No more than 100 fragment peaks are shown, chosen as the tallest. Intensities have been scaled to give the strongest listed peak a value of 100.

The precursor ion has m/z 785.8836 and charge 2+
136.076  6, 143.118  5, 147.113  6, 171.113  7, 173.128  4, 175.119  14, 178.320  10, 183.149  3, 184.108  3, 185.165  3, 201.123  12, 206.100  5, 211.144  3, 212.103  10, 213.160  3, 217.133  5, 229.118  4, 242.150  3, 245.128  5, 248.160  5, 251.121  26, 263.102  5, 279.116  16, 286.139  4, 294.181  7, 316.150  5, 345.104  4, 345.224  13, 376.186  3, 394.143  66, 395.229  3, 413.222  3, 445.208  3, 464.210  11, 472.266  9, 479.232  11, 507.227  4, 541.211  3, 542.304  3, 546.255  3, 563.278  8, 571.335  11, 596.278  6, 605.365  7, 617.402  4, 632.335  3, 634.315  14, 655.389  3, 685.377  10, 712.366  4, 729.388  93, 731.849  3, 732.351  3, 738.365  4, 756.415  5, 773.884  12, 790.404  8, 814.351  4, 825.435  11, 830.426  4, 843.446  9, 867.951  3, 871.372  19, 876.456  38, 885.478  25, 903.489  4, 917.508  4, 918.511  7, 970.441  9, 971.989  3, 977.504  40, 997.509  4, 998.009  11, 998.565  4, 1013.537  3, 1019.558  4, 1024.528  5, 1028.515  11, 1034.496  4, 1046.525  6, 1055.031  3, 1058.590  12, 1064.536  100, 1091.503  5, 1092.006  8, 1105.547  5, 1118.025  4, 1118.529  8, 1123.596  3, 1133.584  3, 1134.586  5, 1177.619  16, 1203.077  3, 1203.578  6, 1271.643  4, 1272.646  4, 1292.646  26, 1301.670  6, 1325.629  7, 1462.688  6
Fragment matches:
mz,ion
143.118,internal AV-CO
171.113,internal AV
173.128,internal IS-CO
175.119,y1
201.123,internal IS
229.118,internal DI
251.121,a2
263.102,internal FD
279.116,b2
286.139,internal DAV
316.150,internal DIS
345.224,y3
376.186,internal FDI
394.143,b3
479.232,a4
507.227,b4
632.335,y6
712.366,y7-NH3
729.388,y7
876.456,y8
977.504,y9
1046.525,y10-H2O
1064.536,y10
1177.619,y11
1292.646,y12
Best match: MFDISTFPTADAVR (firm, 99%)
Modified residues: none
Chemical formula: C70H107N17O22S
Theoretical neutral mass: 1569.7497 Da
Precursor error: +1.9 ppm
Cleavages seen: 9 of 13
Neutral mass: 1569.753 Da
Probable co-eluting peptide: FPNPYSVYLHDTPSQPLFTK, charge 3, m/z 784.40; its peaks: y1 147.113, b2 245.128, y2 248.160, y3 395.229, y5 605.365, y8 917.508, y10 1133.584

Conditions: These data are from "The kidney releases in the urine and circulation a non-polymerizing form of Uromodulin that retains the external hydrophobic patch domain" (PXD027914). Digestion: trypsin. Fragmentation used: HCD.